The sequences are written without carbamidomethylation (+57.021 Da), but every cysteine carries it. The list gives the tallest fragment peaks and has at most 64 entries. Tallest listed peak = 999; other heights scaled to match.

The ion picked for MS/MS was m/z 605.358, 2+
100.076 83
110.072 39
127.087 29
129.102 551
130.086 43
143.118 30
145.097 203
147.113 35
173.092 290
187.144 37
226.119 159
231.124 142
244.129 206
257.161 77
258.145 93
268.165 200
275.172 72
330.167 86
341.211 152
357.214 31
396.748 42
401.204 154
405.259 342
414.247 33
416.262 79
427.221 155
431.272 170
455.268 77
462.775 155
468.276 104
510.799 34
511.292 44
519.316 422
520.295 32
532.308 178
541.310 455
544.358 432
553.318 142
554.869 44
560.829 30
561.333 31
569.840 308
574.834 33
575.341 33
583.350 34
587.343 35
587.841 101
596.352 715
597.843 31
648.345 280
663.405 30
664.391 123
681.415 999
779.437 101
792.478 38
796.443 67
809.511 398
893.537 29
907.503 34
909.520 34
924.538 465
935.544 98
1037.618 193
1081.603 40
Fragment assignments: 110.072 [imm(H)] | 129.102 [y1-H2O] | 130.086 [y1-NH3] | 145.097 [a2] | 147.113 [y1] | 173.092 [b2] | 244.129 [DK internal] | 257.161 [y2-H2O] | 258.145 [y2-NH3] | 268.165 [b3-H2O] | 275.172 [y2] | 330.167 [TLD internal] | 341.211 [y5^2+] | 357.214 [LDK internal] | 396.748 [y6-NH3^2+] | 401.204 [b4] | 405.259 [y6^2+] | 414.247 [y3-NH3] | 431.272 [y3] | 462.775 [y7^2+] | 468.276 [b8^2+] | 510.799 [y8-NH3^2+] | 511.292 [b5-H2O] | 519.316 [y8^2+] | 532.308 [b9^2+] | 544.358 [y4] | 560.829 [y9-H2O^2+] | 561.333 [y9-H2O^2+ M+1] | 569.840 [y9^2+] | 596.352 [parent-H2O^2+] | 648.345 [b6-H2O] | 664.391 [y5-NH3] | 681.415 [y5] | 779.437 [b7] | 792.478 [y6-NH3] | 809.511 [y6] | 907.503 [y7-NH3] | 924.538 [y7] | 935.544 [b8] | 1037.618 [y8]
Possible peptides:
* ATLDKHLRQK - very strong, 99%
Elemental formula: C52H92N18O15; Theoretical neutral mass: 1208.6990 Da; Organism: Homo sapiens; Measured neutral mass: 1208.701 Da; Order not shown by the fragments: none

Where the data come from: The sample was sourced from Homo sapiens. The data were collected using HCD fragmentation.